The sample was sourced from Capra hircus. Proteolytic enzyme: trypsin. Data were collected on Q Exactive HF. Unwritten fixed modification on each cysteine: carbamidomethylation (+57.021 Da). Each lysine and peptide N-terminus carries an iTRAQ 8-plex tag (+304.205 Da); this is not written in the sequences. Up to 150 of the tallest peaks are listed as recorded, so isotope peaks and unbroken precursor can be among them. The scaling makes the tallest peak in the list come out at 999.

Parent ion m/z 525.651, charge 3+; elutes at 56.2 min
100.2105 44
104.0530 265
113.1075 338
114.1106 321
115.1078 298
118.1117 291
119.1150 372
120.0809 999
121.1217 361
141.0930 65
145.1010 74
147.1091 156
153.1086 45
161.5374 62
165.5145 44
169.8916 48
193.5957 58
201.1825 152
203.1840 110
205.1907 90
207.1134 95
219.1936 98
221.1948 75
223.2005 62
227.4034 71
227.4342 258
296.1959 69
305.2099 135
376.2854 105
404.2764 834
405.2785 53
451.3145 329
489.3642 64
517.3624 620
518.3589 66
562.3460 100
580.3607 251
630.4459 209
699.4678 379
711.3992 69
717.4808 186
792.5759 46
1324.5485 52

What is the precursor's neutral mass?
1573.931 Da, found by subtracting 1.00728 from the m/z and multiplying the difference by 3.

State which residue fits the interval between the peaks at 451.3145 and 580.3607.
The match is glutamate (E): gap 129.0462, residue mass 129.0426.

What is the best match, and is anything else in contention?
VLLSFMEK
Assignment confidence: 99%

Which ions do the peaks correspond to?
104.0530 is imm. M | 113.1075 is reporter | 114.1106 is reporter | 115.1078 is reporter | 118.1117 is reporter | 119.1150 is reporter | 121.1217 is reporter | 305.2099 is intact tag | 376.2854 is a(1)+ | 404.2764 is b(1)+ | 405.2785 is b(1)+ 13C | 451.3145 is y(1)+ | 489.3642 is a(2)+ | 517.3624 is b(2)+ | 562.3460 is y(2)-H2O+ | 580.3607 is y(2)+ | 630.4459 is b(3)+ | 699.4678 is b(4)-H2O+ | 711.3992 is y(3)+ | 717.4808 is b(4)+

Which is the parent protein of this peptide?
Synembryn (RIC8A, A0A452FFU3), residues 311 to 318; the same sequence is also encoded elsewhere (other genes: 1).

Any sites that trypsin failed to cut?
The peptide contains none.